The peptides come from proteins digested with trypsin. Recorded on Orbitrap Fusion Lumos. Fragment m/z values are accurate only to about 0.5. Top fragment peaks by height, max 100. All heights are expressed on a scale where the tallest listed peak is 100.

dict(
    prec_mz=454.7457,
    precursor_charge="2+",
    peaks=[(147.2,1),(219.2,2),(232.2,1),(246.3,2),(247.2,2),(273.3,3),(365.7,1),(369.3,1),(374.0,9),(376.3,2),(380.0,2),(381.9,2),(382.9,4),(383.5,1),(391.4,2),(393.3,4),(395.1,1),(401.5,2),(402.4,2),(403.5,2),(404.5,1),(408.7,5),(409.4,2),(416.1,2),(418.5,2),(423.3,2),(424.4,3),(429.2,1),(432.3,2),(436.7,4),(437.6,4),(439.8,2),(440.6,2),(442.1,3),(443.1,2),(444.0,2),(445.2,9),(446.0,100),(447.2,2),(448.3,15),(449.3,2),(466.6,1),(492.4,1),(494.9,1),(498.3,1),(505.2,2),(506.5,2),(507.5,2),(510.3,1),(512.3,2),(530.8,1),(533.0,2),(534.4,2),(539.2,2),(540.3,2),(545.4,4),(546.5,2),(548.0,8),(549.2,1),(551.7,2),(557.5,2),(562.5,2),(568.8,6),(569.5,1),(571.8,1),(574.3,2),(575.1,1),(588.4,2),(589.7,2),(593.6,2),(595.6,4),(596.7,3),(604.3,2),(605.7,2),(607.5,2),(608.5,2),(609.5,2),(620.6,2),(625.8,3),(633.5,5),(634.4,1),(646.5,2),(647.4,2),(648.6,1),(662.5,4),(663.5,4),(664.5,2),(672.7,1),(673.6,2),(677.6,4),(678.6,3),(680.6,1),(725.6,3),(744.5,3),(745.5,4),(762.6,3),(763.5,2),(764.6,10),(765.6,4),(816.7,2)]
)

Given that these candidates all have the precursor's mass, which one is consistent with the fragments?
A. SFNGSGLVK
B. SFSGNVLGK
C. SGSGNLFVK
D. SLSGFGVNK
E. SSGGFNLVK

Answer: C
Compare the matched b and y ions: 5 for A, 4 for B, 12 for C, 5 for D and 8 for E.

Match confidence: 99%
Fragment matches:
mz,ion
393.3,y3
506.5,y4
677.6,y6
764.6,y7
663.5,b7
762.6,b8
374.0,y7-18^2
744.5,b8-18
745.5,b8-17
446.0,precursor-18^2
763.5,b8+i
765.6,y7+i